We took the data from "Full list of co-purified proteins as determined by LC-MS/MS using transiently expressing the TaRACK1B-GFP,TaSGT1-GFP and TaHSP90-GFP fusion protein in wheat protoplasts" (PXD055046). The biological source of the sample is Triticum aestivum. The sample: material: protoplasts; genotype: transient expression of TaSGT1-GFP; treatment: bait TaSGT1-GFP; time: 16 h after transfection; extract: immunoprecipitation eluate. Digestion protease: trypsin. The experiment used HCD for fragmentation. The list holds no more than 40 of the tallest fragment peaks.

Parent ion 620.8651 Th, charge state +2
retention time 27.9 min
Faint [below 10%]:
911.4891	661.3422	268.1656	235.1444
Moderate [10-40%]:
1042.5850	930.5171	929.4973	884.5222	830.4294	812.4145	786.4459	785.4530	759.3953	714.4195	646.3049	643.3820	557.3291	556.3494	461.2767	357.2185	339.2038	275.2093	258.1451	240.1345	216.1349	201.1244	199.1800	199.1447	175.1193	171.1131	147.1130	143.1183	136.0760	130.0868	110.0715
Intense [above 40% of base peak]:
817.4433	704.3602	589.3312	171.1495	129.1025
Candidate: VVSAVAASPALQK - secure, 99%
Modifications: none; Chemical formula: C55H97N15O17; Calculated mass: 1239.7187 Da; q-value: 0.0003; Protein match: uracil phosphoribosyltransferase (CFC21_007636, A0A9R1DF28); Protein positions: 244-256; Organism: Triticum aestivum; Order taken from the database: S3-A4, P9-Q12
Identified fragments: 129.1025 y1-H2O, 130.0868 y1-NH3, 147.1130 y1, 171.1495 a2, 199.1447 b2, 258.1451 y2-NH3, 268.1656 b3-H2O, 339.2038 b4-H2O, 357.2185 b4, 556.3494 y5, 643.3820 y6, 714.4195 y7, 785.4530 y8, 884.5222 y9, 1042.5850 y11
Probable co-eluting peptide: VAISKDDTVILDGAGEKK/3 at m/z 620.34, with 171.1131 b2, 275.2093 y2, 461.2767 y4, 589.3312 y6, 704.3602 y7, 817.4433 y8, 830.4294 b8, 929.4973 b9